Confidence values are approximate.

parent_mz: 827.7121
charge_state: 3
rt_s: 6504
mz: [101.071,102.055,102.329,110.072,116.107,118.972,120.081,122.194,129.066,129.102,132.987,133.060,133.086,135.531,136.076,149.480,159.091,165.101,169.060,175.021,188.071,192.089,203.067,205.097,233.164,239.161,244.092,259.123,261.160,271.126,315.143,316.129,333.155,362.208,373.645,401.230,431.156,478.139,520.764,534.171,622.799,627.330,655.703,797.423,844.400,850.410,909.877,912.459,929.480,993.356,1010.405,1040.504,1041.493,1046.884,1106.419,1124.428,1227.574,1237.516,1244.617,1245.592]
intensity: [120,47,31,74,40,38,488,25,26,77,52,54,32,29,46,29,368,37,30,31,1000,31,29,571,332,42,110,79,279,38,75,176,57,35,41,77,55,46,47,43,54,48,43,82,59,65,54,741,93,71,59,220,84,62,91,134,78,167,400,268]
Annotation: {"y1": 205.097, "y2": 333.155, "y7": 844.400, "y10": 1244.617, "y10(2+)": 622.799, "b2": 261.160, "b3": 362.208, "b9": 1010.405, "b10": 1124.428, "b11": 1237.516, "y2-H2O": 315.143, "y2-NH3": 316.129, "y3-NH3": 431.156, "y10-NH3": 1227.574, "b10-H2O": 1106.419, "a2": 233.164, "int. DS": 203.067, "int. EN": 244.092, "int. PFR": 401.230, "int. PFRPE": 627.330, "immonium Q": 101.071, "immonium E": 102.055, "immonium F": 120.081, "immonium W": 159.091}
Assignment: LFTDDSDSENLPFRPEGLDQW
How sure: very likely
Lower-ranked matches: none close
PTMs: none
Bonds covered: 8 of 20
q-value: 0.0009
Protein's organism: Mus musculus
Observed mass: 2480.114 Da

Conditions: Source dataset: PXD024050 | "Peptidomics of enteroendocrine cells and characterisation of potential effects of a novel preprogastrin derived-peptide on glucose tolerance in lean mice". The sample was taken from Mus musculus. Sample preparation did not include digestion with a protease. MS used: Q Exactive.